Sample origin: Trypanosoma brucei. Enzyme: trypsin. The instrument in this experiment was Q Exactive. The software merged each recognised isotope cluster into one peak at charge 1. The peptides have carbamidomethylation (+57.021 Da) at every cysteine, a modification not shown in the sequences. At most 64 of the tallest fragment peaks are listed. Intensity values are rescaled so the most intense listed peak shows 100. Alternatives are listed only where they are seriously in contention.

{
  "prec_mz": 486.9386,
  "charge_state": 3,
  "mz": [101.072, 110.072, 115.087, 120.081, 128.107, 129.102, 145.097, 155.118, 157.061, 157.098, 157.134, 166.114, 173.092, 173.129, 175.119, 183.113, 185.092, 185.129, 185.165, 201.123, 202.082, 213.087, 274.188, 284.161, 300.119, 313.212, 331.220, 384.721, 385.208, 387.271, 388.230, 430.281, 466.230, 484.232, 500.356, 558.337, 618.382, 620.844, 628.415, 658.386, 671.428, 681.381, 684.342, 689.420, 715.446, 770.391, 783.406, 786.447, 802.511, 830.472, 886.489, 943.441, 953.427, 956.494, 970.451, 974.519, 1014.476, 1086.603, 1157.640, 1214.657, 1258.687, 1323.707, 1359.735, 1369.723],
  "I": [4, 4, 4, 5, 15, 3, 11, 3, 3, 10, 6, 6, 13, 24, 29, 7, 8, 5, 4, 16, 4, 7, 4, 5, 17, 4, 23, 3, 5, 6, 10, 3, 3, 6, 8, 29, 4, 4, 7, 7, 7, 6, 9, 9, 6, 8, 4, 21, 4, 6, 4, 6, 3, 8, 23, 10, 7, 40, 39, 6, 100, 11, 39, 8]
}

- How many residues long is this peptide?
  13 residues.

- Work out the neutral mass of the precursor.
  1457.794 Da, found by subtracting 1.00728 from the m/z and multiplying the difference by 3.

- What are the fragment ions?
  101.072  imm(Q)
145.097  int TA-CO
157.134  int AL-CO
166.114  y2²⁺
173.092  int TA
173.129  a2
175.119  y1
183.113  b2-H2O
185.129  int AL
201.123  b2
284.161  b3-H2O
313.212  y2-H2O
331.220  y2
385.208  y6-H2O²⁺
620.844  y11-H2O²⁺
770.391  y6-NH3
886.489  y7
956.494  y8-NH3
1086.603  y9
1157.640  y10
1258.687  y11
1359.735  y12

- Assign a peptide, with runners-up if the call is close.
  VTTALSVNVQDRR [99%]

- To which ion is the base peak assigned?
  Ion y11 is the peak at m/z 1258.687: the last 11 residues (TALSVNVQDRR), charge 1+.

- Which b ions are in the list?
  b2.

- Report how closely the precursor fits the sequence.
  Calculation gives m/z 486.9390, hence an error of -0.7 ppm.